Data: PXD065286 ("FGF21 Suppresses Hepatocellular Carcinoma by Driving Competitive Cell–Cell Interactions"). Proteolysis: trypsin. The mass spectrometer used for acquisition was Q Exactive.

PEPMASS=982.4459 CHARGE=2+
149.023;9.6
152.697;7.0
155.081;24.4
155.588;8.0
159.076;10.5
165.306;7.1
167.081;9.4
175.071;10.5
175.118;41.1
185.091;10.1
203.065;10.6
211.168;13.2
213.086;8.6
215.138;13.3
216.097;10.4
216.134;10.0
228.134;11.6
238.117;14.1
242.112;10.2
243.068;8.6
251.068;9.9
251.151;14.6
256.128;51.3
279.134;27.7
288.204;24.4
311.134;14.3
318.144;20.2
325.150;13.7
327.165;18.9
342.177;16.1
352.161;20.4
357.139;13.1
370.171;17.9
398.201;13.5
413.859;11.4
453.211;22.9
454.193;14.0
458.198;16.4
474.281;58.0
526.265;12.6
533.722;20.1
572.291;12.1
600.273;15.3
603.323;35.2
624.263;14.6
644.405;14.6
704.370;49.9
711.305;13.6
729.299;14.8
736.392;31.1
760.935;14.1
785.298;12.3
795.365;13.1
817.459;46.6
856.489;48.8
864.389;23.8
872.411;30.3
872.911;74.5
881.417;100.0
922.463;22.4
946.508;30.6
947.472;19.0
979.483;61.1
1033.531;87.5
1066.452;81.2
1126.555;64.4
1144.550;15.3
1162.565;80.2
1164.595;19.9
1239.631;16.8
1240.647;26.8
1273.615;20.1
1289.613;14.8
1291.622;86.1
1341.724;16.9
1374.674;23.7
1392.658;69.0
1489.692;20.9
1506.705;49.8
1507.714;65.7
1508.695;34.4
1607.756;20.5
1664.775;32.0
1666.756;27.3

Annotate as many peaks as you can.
{"y15²⁺": 881.417, "y8": 1033.531, "y10": 1291.622, "y9": 1162.565, "y15-NH3²⁺": 872.911, "y11": 1392.658, "y12+i": 1507.714, "y3": 474.281, "internal PGT": 256.128, "y5": 704.370, "y12": 1506.705, "y6": 817.459, "y1": 175.118, "y4": 603.323, "y14": 1664.775, "y7": 946.508, "y15-H2O²⁺": 872.411, "y2": 288.204, "internal PG": 155.081, "y11-H2O": 1374.674, "y12-NH3": 1489.692, "y13": 1607.756, "y10-H2O": 1273.615, "internal PGTN": 370.171, "y9-H2O": 1144.550, "internal PGT-H2O": 238.117, "internal LT": 215.138, "b4": 357.139, "y13-H2O²⁺": 795.365, "b8-NH3": 785.298, "b2": 203.065, "a2": 175.071, "internal GT": 159.076, "internal TN": 216.097, "internal SPG": 242.112, "internal SP": 185.091, "internal SP-H2O": 167.081}

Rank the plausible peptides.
{"DSPGTNTEESELTEWLR": "99%"}